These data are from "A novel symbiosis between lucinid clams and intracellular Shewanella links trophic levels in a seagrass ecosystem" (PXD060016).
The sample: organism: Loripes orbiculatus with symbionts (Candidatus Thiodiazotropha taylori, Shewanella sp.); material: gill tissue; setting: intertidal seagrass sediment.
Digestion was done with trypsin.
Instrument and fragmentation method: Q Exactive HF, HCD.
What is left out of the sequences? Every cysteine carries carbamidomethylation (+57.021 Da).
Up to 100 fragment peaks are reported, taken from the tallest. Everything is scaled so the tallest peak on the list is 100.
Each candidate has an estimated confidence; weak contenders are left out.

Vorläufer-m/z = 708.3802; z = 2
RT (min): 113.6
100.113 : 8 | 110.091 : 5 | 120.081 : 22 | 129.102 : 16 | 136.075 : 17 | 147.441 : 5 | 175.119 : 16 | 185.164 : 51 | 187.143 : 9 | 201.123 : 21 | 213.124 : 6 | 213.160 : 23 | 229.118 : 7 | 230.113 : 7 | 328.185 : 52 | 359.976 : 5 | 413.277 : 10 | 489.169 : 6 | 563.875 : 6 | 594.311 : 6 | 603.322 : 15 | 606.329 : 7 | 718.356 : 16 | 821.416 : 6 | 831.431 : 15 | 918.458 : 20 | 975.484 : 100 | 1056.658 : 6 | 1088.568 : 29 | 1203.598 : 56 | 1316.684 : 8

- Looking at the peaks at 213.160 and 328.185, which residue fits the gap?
  The gap comes to 115.025. The residue that fits is aspartate (D), residue mass 115.027.

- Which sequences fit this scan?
  1. VLDIGSIDEIWR, 0.99

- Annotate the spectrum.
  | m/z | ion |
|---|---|
| 175.119 | y1 |
| 185.164 | a2 |
| 201.123 | SI internal |
| 213.160 | b2 |
| 229.118 | LD internal |
| 328.185 | b3 |
| 603.322 | y4 |
| 718.356 | y5 |
| 831.431 | y6 |
| 918.458 | y7 |
| 975.484 | y8 |
| 1088.568 | y9 |
| 1203.598 | y10 |
| 1316.684 | y11 |